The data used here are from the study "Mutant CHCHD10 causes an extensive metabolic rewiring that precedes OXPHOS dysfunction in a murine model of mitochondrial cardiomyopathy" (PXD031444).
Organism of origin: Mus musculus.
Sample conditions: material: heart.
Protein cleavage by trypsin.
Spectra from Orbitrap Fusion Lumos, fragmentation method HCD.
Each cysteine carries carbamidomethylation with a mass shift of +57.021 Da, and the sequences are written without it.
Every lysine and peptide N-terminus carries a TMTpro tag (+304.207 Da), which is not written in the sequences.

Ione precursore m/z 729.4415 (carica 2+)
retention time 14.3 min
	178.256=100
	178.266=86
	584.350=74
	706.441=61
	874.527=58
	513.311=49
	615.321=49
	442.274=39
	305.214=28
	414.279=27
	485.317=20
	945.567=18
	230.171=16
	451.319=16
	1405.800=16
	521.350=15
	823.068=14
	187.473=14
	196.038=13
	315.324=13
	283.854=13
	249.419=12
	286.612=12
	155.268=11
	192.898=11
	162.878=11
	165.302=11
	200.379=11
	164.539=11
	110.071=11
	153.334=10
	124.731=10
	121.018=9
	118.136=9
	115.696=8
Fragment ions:
mz,ion
451.319,y1
706.441,y4
874.527,y6
945.567,y7
442.274,b1
513.311,b2
584.350,b3
414.279,a1
485.317,a2
110.071,imm H
305.214,cleaved tag
First choice: HAAPAPSAK, probability 99%
Calculated monoisotopic mass: 1456.8647 Da | Precursor error: +2.5 ppm | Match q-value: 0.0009 | Source protein: Dihydropyrimidinase-related protein 1 (Crmp1, P97427) | Species: Mus musculus | Order not fixed by the main ion series: P4-A5, P6-A8